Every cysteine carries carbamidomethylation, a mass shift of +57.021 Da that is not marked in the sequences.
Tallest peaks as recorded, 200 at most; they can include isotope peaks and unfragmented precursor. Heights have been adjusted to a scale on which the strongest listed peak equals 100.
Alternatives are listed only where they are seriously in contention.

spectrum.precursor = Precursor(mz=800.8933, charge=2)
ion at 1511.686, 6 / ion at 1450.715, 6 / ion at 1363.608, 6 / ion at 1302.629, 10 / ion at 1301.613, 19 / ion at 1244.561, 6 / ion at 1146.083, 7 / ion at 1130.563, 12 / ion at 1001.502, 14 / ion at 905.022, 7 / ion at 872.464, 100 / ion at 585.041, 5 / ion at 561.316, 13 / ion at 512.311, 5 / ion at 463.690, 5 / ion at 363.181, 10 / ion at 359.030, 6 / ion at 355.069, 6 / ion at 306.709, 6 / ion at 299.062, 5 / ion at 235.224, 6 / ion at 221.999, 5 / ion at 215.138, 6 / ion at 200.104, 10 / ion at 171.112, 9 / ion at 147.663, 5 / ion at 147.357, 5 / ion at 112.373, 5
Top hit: VAQGNEEPVDVVGMR as its M+1 isotope (prob. 90%)
Modifications: none | Monoisotopic mass: 1598.7723 Da | Share of listed intensity explained: 57% | Backbone bonds with an ion: 6 of 14
Ions assigned:
b(2) 171.112
int AQ 200.104
y(3) 363.181
y(5) 561.316
y(8) 872.464
y(9) 1001.502
y(12) 1301.613

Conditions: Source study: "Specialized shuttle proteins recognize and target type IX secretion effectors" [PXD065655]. The sample was taken from Flavobacterium johnsoniae. Sample details: strain: CJ1827 (streptomycin-resistant derivative of ATCC 17061); material: cell lysate; medium: Casitone Yeast Extract (CYE); extract: anti-GFP co-immunoprecipitation after DSSO cross-linking. The digesting enzyme was trypsin. The data come from Q Exactive Plus. These are deconvoluted peaks, so an ion of higher charge, the precursor included, can appear at its 1+ m/z.